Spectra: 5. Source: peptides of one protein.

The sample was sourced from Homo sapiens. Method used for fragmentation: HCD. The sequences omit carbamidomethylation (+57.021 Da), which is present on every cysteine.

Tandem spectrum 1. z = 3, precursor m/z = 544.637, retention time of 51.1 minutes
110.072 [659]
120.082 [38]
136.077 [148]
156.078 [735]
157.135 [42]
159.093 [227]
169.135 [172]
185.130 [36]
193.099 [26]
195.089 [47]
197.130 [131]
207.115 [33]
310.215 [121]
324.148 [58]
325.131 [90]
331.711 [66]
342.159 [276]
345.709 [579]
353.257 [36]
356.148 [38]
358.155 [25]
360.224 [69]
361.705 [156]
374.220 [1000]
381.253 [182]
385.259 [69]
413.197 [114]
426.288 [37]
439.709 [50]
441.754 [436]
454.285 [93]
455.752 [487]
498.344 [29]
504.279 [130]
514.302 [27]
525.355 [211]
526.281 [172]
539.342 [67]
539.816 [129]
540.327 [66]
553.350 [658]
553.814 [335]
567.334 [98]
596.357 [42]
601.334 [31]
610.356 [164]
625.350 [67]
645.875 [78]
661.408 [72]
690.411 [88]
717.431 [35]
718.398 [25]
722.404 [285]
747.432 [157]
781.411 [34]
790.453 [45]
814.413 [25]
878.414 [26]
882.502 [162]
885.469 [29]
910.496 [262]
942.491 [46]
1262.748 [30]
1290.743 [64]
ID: RPSLVHGYPVLAWH
Certainty: confident, 99%
Competing matches: -
Peak labels: y(1) 156.08, y(2) 342.16, y(3) 413.20, y(4) 526.28, y(5) 625.35, y(6) 722.40, y(6)^2 361.71, y(7) 885.47, y(8) 942.49, b(4) 454.29, b(5) 553.35, b(6) 690.41, b(6)^2 345.71, b(7) 747.43, b(7)^2 374.22, b(8) 910.50, b(8)^2 455.75, b(9)^2 504.28, b(10)^2 553.81, b(11)^2 610.36, b(12) 1290.74, b(12)^2 645.88, y(2)-18 324.15, a(4) 426.29, a(5) 525.36, a(8) 882.50, a(12) 1262.75, LA-28 internal 157.14, PV-28 internal 169.14, LA internal 185.13, HG internal 195.09, PV internal 197.13, PVL internal 310.22, HGY internal 358.16, PVLA internal 381.25, PVLAW internal 567.33, imm(H) 110.07, imm(Y) 136.08, imm(W) 159.09

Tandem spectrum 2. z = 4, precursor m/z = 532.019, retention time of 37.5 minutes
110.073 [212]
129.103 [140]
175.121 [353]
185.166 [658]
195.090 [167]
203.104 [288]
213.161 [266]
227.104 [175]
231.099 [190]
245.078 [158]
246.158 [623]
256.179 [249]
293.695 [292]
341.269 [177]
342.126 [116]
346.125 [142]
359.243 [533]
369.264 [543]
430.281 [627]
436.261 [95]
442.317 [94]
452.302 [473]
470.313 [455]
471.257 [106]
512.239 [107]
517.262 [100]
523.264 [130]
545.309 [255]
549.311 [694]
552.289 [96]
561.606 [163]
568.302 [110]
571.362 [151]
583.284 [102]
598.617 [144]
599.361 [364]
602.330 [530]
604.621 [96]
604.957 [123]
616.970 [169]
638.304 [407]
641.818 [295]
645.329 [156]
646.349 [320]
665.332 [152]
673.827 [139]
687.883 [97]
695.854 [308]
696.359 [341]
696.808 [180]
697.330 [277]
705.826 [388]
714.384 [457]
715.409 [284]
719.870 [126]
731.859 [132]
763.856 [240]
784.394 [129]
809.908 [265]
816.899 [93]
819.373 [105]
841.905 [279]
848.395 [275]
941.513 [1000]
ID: RVLTEDEM(ox)GHPEIGDAIAR
Certainty: confident, 99%
Competing matches: -
Peak labels: y(1) 175.12, y(2) 246.16, y(3) 359.24, y(4) 430.28, y(5) 545.31, y(6) 602.33, y(7) 715.41, y(9) 941.51, y(9)^2 471.26, y(11)^2 568.30, y(12)^2 641.82, y(14)^2 763.86, b(2) 256.18, b(3) 369.26, b(4) 470.31, b(5) 599.36, b(6) 714.38, b(12)^2 705.83, b(15)^2 848.40, y(13)-18^2 697.33, y(14)-64^2 731.86, y(15)-18^2 819.37, b(4)-18 452.30, a(3) 341.27, a(4) 442.32, a(5) 571.36, VL-28 internal 185.17, GH internal 195.09, TE-28 internal 203.10, VL internal 213.16, PE internal 227.10, TE internal 231.10, ED internal 245.08, M(ox)GH internal 342.13, TED internal 346.13, PEIGD internal 512.24, imm(H) 110.07

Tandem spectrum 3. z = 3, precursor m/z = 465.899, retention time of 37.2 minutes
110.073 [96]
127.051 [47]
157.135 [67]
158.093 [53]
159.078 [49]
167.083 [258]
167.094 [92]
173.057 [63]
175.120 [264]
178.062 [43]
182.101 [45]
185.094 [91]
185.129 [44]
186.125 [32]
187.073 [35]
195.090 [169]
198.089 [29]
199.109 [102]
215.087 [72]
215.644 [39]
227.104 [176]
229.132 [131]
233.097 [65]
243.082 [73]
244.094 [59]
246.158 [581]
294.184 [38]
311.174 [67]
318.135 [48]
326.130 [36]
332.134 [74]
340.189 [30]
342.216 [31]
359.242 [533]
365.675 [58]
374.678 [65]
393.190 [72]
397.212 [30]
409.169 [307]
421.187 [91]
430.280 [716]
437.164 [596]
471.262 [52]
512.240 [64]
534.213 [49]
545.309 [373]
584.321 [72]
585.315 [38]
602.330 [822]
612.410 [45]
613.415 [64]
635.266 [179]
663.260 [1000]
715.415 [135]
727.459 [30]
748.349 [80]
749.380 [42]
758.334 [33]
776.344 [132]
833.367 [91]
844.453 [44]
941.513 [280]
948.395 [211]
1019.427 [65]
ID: EMGHPEIGDAIAR
Certainty: confident, 99%
Competing matches: -
Peak labels: y(1) 175.12, y(2) 246.16, y(3) 359.24, y(4) 430.28, y(4)^2 215.64, y(5) 545.31, y(6) 602.33, y(7) 715.42, y(8) 844.45, y(9) 941.51, y(9)^2 471.26, y(1)-17 158.09, y(2)-17 229.13, y(3)-17 342.22, y(6)-18 584.32, b(2)-18 243.08, b(4)-18 437.16, b(5)-18 534.21, b(6)-18 663.26, b(6)-18^2 332.13, b(7)-18 776.34, b(8)-18 833.37, b(9)-18 948.40, b(10)-18 1019.43, a(2) 233.10, AI-28 internal 157.14, DA-28 internal 159.08, GH-28 internal 167.09, GD internal 173.06, AI internal 185.13, DA internal 187.07, GH internal 195.09, PE-28 internal 199.11, PE internal 227.10, GDA internal 244.09, MGH internal 326.13, PEI internal 340.19, PEIG internal 397.21, GHPE internal 421.19, PEIGD internal 512.24, imm(H) 110.07

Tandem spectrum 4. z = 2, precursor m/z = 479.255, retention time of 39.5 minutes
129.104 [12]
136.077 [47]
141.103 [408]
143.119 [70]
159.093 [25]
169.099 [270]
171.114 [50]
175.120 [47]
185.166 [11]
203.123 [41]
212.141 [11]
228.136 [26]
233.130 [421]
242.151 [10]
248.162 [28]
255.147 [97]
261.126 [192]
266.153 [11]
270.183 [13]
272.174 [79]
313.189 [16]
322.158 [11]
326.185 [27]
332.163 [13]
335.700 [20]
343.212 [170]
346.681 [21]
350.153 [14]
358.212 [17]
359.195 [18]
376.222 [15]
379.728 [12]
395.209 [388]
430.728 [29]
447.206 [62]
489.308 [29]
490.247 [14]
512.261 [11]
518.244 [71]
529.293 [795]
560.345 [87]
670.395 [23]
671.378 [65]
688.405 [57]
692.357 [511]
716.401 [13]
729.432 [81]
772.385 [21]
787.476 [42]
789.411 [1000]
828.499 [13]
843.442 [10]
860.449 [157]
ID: PAPYWAPR
Certainty: confident, 99%
Competing matches: -
Peak labels: y(1) 175.12, y(2) 272.17, y(3) 343.21, y(4) 529.29, y(5) 692.36, y(5)^2 346.68, y(6) 789.41, y(6)^2 395.21, y(7) 860.45, y(7)^2 430.73, b(2) 169.10, b(3) 266.15, y(2)-17 255.15, y(3)-17 326.19, y(4)-17 512.26, y(6)-17 772.39, a(2) 141.10, PY-28 internal 233.13, PY internal 261.13, YW-28 internal 322.16, APY internal 332.16, YW internal 350.15, PYW internal 447.21, APYW internal 518.24, imm(Y) 136.08, imm(W) 159.09

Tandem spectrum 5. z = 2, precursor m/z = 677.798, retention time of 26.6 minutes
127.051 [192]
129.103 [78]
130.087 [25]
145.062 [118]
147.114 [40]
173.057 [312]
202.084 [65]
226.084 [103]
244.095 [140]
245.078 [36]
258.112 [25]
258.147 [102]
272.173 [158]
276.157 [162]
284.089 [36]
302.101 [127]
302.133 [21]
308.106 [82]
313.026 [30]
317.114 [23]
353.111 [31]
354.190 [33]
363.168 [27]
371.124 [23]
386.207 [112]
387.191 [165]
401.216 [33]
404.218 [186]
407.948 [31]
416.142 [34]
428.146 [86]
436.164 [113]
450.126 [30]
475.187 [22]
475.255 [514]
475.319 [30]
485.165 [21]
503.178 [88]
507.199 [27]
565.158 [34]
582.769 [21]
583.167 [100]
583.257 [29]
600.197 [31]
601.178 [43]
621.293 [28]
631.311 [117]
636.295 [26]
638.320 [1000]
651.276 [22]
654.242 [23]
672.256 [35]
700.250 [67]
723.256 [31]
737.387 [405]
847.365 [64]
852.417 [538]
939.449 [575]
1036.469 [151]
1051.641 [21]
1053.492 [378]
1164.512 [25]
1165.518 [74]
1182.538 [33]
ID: GDQ(deam)NSDVYAQEK
Certainty: confident, 99%
Competing matches: -
Peak labels: y(1) 147.11, y(2) 276.16, y(3) 404.22, y(4) 475.26, y(5) 638.32, y(6) 737.39, y(7) 852.42, y(8) 939.45, y(9) 1053.49, y(10) 1182.54, b(2) 173.06, b(3) 302.10, b(4) 416.14, b(5) 503.18, y(1)-18 129.10, y(1)-17 130.09, y(2)-18 258.15, y(3)-18 386.21, y(3)-17 387.19, y(5)-17 621.29, y(9)-17 1036.47, y(10)-17 1165.52, y(10)-18^2 582.77, y(10)-17^2 583.26, b(3)-18 284.09, b(5)-18 485.17, b(6)-18 600.20, b(6)-17 601.18, b(7)-17 700.25, a(2) 145.06, NS internal 202.08, Q(deam)N internal 244.10, DQ(deam) internal 245.08, QE internal 258.11, NSD internal 317.11, YAQ internal 363.17

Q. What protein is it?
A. Farnesyl pyrophosphate synthase (FDPS, P14324).

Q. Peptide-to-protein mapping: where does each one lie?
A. PAPYWAPR (16-23), RPSLVHGYPVLAWH (32-45), GDQNSDVYAQEK (69-80), RVLTEDEMGHPEIGDAIAR (92-110), EMGHPEIGDAIAR (98-110).

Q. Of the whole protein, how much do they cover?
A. Covered: 53 of 419 residues = 13%.